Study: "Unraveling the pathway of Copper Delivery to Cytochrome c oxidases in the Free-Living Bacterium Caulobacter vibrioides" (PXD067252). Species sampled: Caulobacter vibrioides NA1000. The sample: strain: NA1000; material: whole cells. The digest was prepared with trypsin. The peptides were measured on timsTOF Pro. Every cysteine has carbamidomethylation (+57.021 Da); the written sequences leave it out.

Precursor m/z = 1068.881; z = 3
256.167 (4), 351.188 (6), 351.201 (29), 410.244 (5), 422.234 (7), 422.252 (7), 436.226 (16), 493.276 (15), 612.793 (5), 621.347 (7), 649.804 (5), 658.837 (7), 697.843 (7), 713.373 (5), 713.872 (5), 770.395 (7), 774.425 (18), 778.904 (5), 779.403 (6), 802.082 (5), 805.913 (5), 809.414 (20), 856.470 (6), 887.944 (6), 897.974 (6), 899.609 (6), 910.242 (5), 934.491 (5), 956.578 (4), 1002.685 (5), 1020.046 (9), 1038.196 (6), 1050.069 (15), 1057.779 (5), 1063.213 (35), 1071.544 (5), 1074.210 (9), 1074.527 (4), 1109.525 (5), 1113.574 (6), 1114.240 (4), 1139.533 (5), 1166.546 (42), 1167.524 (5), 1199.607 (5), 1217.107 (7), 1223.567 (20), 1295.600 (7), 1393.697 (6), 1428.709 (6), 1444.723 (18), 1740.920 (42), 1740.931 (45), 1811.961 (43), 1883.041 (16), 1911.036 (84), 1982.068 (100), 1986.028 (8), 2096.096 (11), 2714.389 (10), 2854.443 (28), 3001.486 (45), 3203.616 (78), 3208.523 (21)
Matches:
1. NHLAPQIPTPSASELLAAVAGGGDQSTQAAFGK - 90%
Molecular formula: C139H222N40O47; Intensity explained: 63%; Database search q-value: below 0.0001; Taxon: Caulobacter vibrioides; Neutral mass: 3203.621 Da; Order taken from the database: N1-A4, P5-I7, P8-L15, L16-A17, G23-Q25, S26-Q28, G32-K33
Fragment ions:
| m/z | ion |
|---|---|
| 256.167 | int LAA |
| 351.201 | y3 |
| 422.234 | y4 |
| 436.226 | b4 |
| 493.276 | y5 |
| 713.373 | b14-H2O^2 |
| 713.872 | b14-H2O^2 M+1 |
| 770.395 | b15-NH3^2 |
| 774.425 | b7 |
| 778.904 | b15^2 |
| 779.403 | b15^2 M+1 |
| 809.414 | y8 |
| 897.974 | b18-NH3^2 |
| 1020.046 | b21^2 |
| 1063.213 | precursor-NH3^3 |
| 1109.525 | y11 |
| 1166.546 | y12 |
| 1223.567 | y13 |
| 1740.931 | b17 |
| 1811.961 | b18 |
| 1883.041 | a19 |
| 1911.036 | b19 |
| 1982.068 | b20 |
| 2096.096 | b22 |
| 2854.443 | b30 |
| 3001.486 | b31 |